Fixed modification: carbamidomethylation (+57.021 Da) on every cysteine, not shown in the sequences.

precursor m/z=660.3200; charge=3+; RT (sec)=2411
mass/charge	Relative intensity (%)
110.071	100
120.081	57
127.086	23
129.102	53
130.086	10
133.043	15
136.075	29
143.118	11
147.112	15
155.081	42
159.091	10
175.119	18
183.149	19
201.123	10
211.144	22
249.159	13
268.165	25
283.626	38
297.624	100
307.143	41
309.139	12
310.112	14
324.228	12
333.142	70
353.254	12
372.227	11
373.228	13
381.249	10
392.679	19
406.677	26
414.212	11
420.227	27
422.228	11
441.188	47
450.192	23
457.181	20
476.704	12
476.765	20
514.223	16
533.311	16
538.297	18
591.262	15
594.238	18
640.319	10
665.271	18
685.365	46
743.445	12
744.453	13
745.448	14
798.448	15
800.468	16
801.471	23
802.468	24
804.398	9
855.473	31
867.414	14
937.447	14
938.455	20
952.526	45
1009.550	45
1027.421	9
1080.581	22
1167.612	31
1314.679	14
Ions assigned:
  110.071 immonium H
  120.081 immonium F
  127.086 internal GP-CO
  136.075 immonium Y
  155.081 internal GP
  175.119 y1
  268.165 internal PGL
  297.624 b5 2+
  310.112 b3
  333.142 b6 2+
  406.677 b7 2+
  441.188 b8-H2O 2+
  450.192 b8 2+
  457.181 b4
  476.704 b9-H2O 2+
  476.765 y8 2+
  514.223 b10 2+
  538.297 y4
  591.262 b12 2+
  594.238 b5
  665.271 b6
  685.365 y5
  798.448 y6
  855.473 y7
  952.526 y8
  1009.550 y9
  1080.581 y10
  1167.612 y11
  1314.679 y12
First choice: HGDFHAFSAGPGLFSYIR
Conf.: 90%
Modifications: none | Formula: C93H127N25O24 | Calculated mass: 1977.9486 Da | Backbone bonds with an ion: 13 of 17 | Protein match: Amino acid transporter heavy chain SLC3A2 (SLC3A2, P08195) | Residues the ladder does not order: H1-D3, S15-I17

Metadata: The material is from Homo sapiens. The sample: material: urine; clinical group: healthy; extract: protein fraction (ultrafiltration retentate, digested); fraction: fraction 7-9; method: LC-MS/MS, Q Exactive. The peptide ions were fragmented by HCD.